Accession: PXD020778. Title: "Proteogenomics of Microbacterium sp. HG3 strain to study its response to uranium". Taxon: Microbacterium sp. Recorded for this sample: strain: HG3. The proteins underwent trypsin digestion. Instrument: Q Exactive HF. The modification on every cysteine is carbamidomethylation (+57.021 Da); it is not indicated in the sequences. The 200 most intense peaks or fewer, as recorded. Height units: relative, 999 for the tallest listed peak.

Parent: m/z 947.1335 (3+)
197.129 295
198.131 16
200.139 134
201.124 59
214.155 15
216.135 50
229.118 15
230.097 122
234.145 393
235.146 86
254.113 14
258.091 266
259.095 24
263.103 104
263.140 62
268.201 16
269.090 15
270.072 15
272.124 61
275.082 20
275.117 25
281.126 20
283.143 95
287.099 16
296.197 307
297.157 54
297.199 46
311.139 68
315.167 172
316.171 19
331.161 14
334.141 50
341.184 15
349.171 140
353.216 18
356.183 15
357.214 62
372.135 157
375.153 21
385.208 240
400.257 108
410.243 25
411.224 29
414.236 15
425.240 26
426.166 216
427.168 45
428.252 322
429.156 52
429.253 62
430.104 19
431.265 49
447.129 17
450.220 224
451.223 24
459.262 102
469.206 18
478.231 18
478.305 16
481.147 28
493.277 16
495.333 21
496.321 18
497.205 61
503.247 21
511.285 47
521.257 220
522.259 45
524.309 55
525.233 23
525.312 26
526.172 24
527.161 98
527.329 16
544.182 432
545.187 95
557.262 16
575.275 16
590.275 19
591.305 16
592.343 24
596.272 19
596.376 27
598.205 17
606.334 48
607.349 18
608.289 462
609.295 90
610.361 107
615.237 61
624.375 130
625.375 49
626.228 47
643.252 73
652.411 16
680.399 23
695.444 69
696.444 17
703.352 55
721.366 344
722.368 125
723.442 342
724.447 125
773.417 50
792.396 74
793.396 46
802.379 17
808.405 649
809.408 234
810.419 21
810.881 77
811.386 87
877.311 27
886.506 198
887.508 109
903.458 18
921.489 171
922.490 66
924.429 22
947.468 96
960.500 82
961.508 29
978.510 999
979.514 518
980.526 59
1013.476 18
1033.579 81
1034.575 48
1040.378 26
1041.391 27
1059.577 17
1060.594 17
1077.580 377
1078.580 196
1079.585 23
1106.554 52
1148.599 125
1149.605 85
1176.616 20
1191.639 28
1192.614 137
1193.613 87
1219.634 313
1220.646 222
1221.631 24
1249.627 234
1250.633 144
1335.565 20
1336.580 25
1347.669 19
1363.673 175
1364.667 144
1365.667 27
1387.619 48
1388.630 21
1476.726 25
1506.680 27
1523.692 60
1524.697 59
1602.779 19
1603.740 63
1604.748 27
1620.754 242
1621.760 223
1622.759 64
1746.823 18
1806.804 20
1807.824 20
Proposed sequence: AKDIPVVYFDAPCNGDVGLSLSATDSK
How sure: 99%
Elemental formula: C124H195N31O43S
Mass error: +1.4 ppm
Explained intensity: 88%
Measured neutral mass: 2838.379 Da
Residues whose order the peaks leave open: A1-K2, P5-V6, S26-K27
Annotation:
m/z 197.129: PV internal
m/z 198.131: PV internal M+1
m/z 200.139: b2
m/z 201.124: LS internal
m/z 216.135: y2-18
m/z 229.118: DI internal
m/z 230.097: PC-28 internal
m/z 234.145: y2
m/z 235.146: VY-28 internal
m/z 258.091: PC internal
m/z 259.095: PC internal M+1
m/z 263.103: FD internal
m/z 263.140: VY internal
m/z 272.124: GDV internal
m/z 275.082: CN internal
m/z 283.143: YF-28 internal
m/z 287.099: NGD internal
m/z 296.197: PVV internal
m/z 297.157: b3-18
m/z 297.199: PVV internal M+1
m/z 311.139: YF internal
m/z 315.167: b3
m/z 316.171: b3 M+1
m/z 331.161: y3-18
m/z 334.141: FDA internal
m/z 349.171: y3
m/z 353.216: b7-18^2
m/z 357.214: KDI internal
m/z 372.135: PCN internal
m/z 375.153: SATD internal
m/z 385.208: DVGL internal
m/z 400.257: a4
m/z 410.243: b4-18
m/z 411.224: b4-17
m/z 425.240: DIPV internal
m/z 426.166: YFD internal
m/z 427.168: YFD internal M+1
m/z 428.252: b4
m/z 429.156: PCNG internal
m/z 429.253: b4 M+1
m/z 447.129: CNGD internal
m/z 450.220: y4
m/z 451.223: y4 M+1
m/z 459.262: PVVY internal
m/z 497.205: YFDA internal
m/z 503.247: y5-18
m/z 521.257: y5
m/z 522.259: y5 M+1
m/z 525.233: VYFD internal
m/z 544.182: PCNGD internal
m/z 545.187: PCNGD internal M+1
m/z 590.275: y6-18
m/z 596.376: a6
m/z 606.334: PVVYF internal
m/z 607.349: b6-17
m/z 608.289: y6
m/z 609.295: y6 M+1
m/z 624.375: b6
m/z 625.375: b6 M+1
m/z 643.252: PCNGDV internal
m/z 695.444: a7
m/z 696.444: a7 M+1
m/z 721.366: y7
m/z 722.368: y7 M+1
m/z 723.442: b7
m/z 724.447: b7 M+1
m/z 808.405: y8
m/z 809.408: y8 M+1
m/z 810.881: y16^2
m/z 811.386: y16^2 M+1
m/z 886.506: b8
m/z 887.508: b8 M+1
m/z 921.489: y9
m/z 922.490: y9 M+1
m/z 960.500: y10-18
m/z 961.508: y10-18 M+1
m/z 978.510: y10
m/z 979.514: y10 M+1
m/z 980.526: y10 M+2
m/z 1033.579: b9
m/z 1034.575: b9 M+1
m/z 1059.577: y11-18
m/z 1077.580: y11
m/z 1078.580: y11 M+1
m/z 1079.585: y11 M+2
m/z 1148.599: b10
m/z 1149.605: b10 M+1
m/z 1191.639: a11
m/z 1192.614: y12
m/z 1193.613: y12 M+1
m/z 1219.634: b11
m/z 1220.646: b11 M+1
m/z 1249.627: y13
m/z 1250.633: y13 M+1
m/z 1363.673: y14
m/z 1364.667: y14 M+1
m/z 1365.667: y14 M+2
m/z 1476.726: b13
m/z 1506.680: y15-17
m/z 1523.692: y15
m/z 1524.697: y15 M+1
m/z 1603.740: y16-17
m/z 1604.748: y16-17 M+1
m/z 1620.754: y16
m/z 1621.760: y16 M+1
m/z 1622.759: y16 M+2
m/z 1806.804: y18